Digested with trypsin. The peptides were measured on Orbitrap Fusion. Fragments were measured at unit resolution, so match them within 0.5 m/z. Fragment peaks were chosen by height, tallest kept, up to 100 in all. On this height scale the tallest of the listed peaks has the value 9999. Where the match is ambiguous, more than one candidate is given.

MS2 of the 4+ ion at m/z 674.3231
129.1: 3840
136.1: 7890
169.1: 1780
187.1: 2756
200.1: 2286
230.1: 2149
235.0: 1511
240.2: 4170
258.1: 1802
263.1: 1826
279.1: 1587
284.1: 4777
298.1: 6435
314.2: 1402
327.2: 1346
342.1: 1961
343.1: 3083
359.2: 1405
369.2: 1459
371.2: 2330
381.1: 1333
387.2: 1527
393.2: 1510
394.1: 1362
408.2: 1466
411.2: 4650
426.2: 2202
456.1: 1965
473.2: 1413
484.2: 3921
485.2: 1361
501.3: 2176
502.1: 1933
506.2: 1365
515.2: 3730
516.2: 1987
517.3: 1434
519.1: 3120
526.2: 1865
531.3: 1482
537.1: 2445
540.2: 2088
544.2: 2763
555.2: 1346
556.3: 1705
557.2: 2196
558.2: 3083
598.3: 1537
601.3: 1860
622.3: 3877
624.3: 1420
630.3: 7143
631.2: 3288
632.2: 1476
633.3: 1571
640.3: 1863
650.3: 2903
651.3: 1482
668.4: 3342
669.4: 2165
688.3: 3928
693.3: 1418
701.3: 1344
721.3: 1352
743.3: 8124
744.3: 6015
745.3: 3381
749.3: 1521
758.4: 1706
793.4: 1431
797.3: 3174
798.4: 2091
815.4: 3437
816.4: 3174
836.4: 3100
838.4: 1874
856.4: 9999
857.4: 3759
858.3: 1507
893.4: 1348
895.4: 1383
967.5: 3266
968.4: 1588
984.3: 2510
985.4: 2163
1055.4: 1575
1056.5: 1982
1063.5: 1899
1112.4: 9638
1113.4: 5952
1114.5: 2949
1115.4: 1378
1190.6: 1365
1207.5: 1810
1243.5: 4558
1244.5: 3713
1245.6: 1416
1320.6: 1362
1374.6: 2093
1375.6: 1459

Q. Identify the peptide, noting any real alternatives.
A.
1. EKPAELFYDNLMMGAQLIDC[+57.0215]AHK (prob. 0.98)

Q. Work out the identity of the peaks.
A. 284.1 is y2; 515.2 is y4; 630.3 is y5; 743.3 is y6; 856.4 is y7; 984.3 is y8; 1055.4 is y9; 1112.4 is y10; 1243.5 is y11; 622.3 is y11(2+); 1374.6 is y12; 688.3 is y12(2+); 258.1 is b2; 426.2 is b4; 555.2 is b5; 668.4 is b6; 815.4 is b7; 1207.5 is b10; 1320.6 is b11; 129.1 is y1-H2O; 838.4 is y7-H2O; 650.3 is b6-H2O; 230.1 is a2; 327.2 is a3; 640.3 is a6; 408.2 is b4-H2O or b7(2+); 967.5 is b17-H2O(2+) or y8-NH3; 136.1 is imm. Y; 631.2 is y5+i; 857.4 is y7+i; 1113.4 is y10+i; 1244.5 is y11+i; 1375.6 is y12+i